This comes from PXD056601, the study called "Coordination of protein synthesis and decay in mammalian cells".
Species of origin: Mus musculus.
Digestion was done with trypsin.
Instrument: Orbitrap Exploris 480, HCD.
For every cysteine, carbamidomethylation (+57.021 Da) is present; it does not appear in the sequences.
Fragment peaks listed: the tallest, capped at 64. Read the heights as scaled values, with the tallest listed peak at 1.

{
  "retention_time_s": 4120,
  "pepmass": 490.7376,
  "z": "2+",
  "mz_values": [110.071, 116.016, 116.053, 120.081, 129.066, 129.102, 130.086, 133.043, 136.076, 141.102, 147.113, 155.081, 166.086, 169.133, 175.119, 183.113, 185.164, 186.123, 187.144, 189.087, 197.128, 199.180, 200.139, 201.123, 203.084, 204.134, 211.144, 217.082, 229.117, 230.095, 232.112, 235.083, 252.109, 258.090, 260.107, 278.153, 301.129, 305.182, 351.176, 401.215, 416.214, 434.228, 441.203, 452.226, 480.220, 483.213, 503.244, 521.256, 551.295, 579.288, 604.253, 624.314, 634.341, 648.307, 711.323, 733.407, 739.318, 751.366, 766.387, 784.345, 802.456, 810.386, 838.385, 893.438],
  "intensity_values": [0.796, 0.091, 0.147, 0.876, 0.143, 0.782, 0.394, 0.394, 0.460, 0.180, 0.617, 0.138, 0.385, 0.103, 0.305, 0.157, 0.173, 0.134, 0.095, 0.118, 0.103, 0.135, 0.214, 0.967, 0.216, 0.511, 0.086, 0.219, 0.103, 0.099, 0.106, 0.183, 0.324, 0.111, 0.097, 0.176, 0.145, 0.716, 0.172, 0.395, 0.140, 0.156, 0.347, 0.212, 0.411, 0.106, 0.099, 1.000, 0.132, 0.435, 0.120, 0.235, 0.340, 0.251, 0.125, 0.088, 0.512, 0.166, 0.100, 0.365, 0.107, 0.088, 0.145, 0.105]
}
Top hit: VPCGFAAMK, 98%
Modifications: only the fixed ones
Calculated monoisotopic mass: 979.4619 Da
Matched intensity: 25%
Bonds covered: 5 of 8
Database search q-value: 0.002
Protein match: ER degradation-enhancing alpha-mannosidase-like protein 3 (Edem3, Q2HXL6)
Species: Mus musculus
Observed mass: 979.461 Da
Residues the ladder does not order: G4-A7
Explained peaks: F immonium at 120.081, y1-H2O at 129.102, y1-NH3 at 130.086, C(cam) immonium at 133.043, y1 at 147.113, a2 at 169.133, b2 at 197.128, y2 at 278.153, y8^2 at 441.203, y6 at 624.314, y7 at 784.345
Likely also present: DLNHVCVISETGK/3 at m/z 491.24, with y2 at 204.134, b2 at 229.117, y3 at 305.182, b4 at 480.220, y5 at 521.256, b5 at 579.288, y6 at 634.341, y7 at 733.407, b6 at 739.318, b7 at 838.385, y8 at 893.438